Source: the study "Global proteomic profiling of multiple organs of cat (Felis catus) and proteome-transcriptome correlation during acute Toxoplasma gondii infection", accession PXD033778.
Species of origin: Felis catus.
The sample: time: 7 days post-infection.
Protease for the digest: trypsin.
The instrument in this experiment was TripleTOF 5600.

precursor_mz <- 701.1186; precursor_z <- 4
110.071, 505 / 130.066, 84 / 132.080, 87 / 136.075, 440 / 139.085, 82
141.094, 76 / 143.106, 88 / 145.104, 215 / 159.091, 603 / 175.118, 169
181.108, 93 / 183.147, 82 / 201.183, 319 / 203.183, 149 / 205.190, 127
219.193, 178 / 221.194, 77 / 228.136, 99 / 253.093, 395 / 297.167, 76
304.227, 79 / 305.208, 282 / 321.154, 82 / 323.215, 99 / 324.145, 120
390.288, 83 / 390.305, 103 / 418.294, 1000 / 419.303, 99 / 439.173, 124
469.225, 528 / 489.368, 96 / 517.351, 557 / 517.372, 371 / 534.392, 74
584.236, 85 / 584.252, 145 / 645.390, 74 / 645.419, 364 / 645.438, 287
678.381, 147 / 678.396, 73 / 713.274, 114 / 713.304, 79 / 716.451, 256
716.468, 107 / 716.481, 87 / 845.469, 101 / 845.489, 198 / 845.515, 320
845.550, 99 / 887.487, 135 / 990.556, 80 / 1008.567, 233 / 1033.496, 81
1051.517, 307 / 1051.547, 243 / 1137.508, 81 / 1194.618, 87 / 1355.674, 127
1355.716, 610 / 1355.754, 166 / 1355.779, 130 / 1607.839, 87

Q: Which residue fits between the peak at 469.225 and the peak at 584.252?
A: Observed 115.027, residue mass 115.027, matched to aspartate (D).

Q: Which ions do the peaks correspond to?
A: 175.118 [y1 +R]; 469.225 [y3 +MY]; 584.252 [y4 +D]; 713.304 [y5 +E]; 1355.716 [y8 +PIK(+304.21)]; 678.381 [y8^2]; 1607.839 [y10 +HD]; 418.294 [b1 +(+304.21)-L]; 517.372 [b2 +V]; 645.419 [b3 +Q]; 716.468 [b4 +A]; 845.515 [b5 +E]; 1008.567 [b6 +Y]; 321.154 [y2-NH3]; 990.556 [b6-H2O]; 390.305 [a1]; 489.368 [a2]; 228.136 [int VQ]; 253.093 [int HD]; 324.145 [int WH]; 439.173 [int WHD]; 110.071 [imm(H)]; 136.075 [imm(Y)]; 159.091 [imm(W)]

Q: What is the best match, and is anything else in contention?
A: (+304.21)-LVQAEYWHDPIK(+304.21)EDMYR, probability 0.99

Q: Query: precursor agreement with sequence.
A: The theoretical m/z is 701.1190, which gives an error of -0.5 ppm.